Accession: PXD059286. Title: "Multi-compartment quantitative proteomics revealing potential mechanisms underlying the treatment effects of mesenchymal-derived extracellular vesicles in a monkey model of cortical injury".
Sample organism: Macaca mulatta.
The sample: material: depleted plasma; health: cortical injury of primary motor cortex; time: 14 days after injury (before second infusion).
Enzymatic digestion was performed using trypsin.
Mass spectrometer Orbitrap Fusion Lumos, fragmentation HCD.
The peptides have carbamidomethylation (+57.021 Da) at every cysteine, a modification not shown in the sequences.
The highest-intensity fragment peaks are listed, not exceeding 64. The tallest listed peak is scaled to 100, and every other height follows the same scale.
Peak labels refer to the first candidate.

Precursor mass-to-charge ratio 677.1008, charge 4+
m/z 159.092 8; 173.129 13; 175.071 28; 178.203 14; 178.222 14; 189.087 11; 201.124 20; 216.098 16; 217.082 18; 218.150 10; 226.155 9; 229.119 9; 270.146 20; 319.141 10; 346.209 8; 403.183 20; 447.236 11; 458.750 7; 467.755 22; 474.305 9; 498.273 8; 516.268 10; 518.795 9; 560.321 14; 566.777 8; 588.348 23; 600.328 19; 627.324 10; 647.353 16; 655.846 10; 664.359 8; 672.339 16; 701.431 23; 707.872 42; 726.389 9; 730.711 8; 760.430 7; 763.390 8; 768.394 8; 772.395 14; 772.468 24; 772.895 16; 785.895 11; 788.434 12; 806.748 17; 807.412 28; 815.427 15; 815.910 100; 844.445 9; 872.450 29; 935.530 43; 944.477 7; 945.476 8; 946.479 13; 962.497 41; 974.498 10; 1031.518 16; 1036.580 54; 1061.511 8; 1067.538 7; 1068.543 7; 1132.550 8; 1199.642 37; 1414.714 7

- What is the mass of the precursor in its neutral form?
  The m/z less the proton mass (1.00728), all multiplied by 4, is 2704.374 Da.

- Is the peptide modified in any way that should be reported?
  Modifications to report: none.

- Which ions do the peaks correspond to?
  - 218.150: y2 +AK
- 346.209: y3 +Q
- 474.305: y4 +K
- 588.348: y5 +N
- 701.431: y6 +L
- 772.468: y7 +A
- 935.530: y8 +Y
- 1036.580: y9 +T
- 518.795: y9(2+)
- 1199.642: y10 +Y
- 600.328: y10(2+)
- 664.359: y11(2+) +Q
- 707.872: y12(2+) +S
- 772.395: y13(2+) +E
- 815.910: y14(2+) +S
- 872.450: y15(2+) +I
- 974.498: y17(2+) +GF
- 1031.518: y18(2+) +N
- 730.711: y19(3+) +K
- 806.748: y21(3+) +DI
- 844.445: y22(3+) +I
- 175.071: b2 +SS
- 403.183: b4 +ID
- 516.268: b5 +I
- 815.427: b8 +KNG
- 962.497: b9 +F
- 201.124: y2-NH3
- 655.846: y11-NH3(2+)
- 763.390: y13-H2O(2+)
- 270.146: b3-H2O
- 944.477: b9-H2O
- 945.476: b9-NH3
- 189.087: internal-SE-CO
- 216.098: internal-SQ
- 217.082: internal-SE
- 229.119: internal-ID
- 319.141: internal-NGF
- 447.236: internal-KNGF
- 772.895: y13(2+) M+1

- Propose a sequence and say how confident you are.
  SSIDIKNGFISESQYTYALNKQAK (99%)